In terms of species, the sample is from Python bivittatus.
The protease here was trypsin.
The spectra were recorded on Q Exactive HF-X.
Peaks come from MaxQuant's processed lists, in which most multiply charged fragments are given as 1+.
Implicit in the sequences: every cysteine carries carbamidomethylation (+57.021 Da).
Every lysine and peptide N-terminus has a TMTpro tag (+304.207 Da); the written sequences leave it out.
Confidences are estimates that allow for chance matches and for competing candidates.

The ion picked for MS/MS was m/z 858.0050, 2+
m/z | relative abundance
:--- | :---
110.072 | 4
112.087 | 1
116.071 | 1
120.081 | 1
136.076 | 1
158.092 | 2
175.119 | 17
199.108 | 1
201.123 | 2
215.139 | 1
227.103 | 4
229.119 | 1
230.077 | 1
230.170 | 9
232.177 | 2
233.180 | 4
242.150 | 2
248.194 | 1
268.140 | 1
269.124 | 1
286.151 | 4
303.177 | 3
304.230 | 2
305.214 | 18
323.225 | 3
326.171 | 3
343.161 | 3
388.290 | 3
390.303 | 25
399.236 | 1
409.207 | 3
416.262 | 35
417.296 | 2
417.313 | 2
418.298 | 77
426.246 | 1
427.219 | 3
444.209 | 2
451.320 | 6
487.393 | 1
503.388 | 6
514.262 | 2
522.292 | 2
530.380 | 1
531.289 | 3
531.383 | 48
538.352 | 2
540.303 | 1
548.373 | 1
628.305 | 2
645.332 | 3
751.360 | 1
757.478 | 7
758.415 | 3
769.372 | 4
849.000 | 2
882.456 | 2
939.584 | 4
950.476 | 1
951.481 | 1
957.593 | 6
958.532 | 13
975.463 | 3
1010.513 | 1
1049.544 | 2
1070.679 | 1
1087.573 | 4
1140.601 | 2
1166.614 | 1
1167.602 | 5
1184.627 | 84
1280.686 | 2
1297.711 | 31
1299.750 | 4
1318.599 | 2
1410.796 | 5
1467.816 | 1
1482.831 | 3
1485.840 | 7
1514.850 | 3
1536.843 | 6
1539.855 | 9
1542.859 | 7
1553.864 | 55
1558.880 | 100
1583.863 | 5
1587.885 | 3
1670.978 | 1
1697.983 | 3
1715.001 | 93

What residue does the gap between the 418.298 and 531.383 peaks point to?
A gap of 113.085 fits leucine or isoleucine (L/I), residue mass 113.084.

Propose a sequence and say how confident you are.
{"IIPEVTINDIQR": "99%"}

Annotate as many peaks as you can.
imm(R-NH3) (112.087) | y1-NH3 (158.092) | y1 (175.119) | int PE-CO (199.108) | int VT (201.123) | int TI (215.139) | int PE (227.103) | int EV (229.119) | int ND (230.077) | int IQ (242.150) | y2-NH3 (286.151) | y2 (303.177) | intact tag (305.214) | int PEV (326.171) | int IND (343.161) | a1 (390.303) | y3-NH3 (399.236) | y3 (416.262) | b1 (418.298) | int PEVT (427.219) | int TIND (444.209) | a2 (503.388) | y4-NH3 (514.262) | y4 (531.289) | b2 (531.383) | int PEVTI (540.303) | y5-NH3 (628.305) | y5 (645.332) | b4 (757.478) | y6 (758.415) | precursor-H2O++ (849.000) | b6-H2O (939.584) | b6 (957.593) | y8 (958.532) | b7 (1070.679) | y9 (1087.573) | y10-H2O (1166.614) | y10-NH3 (1167.602) | y10 (1184.627) | y11-NH3 (1280.686) | y11 (1297.711) | b9 (1299.750) | precursor (1715.001)

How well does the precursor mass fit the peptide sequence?
Taking 858.0048 as the calculated m/z, the error equals +0.3 ppm.